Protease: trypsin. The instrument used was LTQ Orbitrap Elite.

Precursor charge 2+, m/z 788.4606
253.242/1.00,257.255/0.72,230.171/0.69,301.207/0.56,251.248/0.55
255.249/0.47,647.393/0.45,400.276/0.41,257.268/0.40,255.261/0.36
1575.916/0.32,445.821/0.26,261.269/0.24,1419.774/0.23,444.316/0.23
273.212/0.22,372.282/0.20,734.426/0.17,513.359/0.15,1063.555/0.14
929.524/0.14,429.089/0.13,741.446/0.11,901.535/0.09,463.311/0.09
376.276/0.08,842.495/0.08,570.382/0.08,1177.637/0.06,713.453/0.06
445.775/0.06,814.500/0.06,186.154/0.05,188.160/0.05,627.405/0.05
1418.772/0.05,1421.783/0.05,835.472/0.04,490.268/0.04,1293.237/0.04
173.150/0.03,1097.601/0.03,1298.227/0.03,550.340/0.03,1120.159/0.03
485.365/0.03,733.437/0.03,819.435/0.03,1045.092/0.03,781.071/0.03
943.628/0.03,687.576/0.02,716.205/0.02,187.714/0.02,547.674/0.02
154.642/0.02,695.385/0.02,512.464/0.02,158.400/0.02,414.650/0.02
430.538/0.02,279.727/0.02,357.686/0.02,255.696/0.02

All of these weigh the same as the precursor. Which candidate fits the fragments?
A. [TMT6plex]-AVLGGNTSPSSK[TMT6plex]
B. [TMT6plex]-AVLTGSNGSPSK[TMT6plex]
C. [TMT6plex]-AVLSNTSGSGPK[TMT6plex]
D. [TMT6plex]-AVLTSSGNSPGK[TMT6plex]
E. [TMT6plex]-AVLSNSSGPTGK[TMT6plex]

Option A: [TMT6plex]-AVLGGNTSPSSK[TMT6plex]. b and y ions matched: 15 for A, 8 for B, 5 for C, 5 for D and 5 for E.

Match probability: 0.99
Marked peaks: tag ion 230.171, b1 301.207, y4 647.393, b2 400.276, parent 1575.916, a1 273.212, a2 372.282, y5 734.426, b3 513.359, y9 1063.555, b8 929.524, b6 741.446, a8 901.535, y2 463.311, y1 376.276, b7 842.495, b4 570.382, a6 713.453, a7 814.500, b5 627.405, y6 835.472, y3 550.340, a3 485.365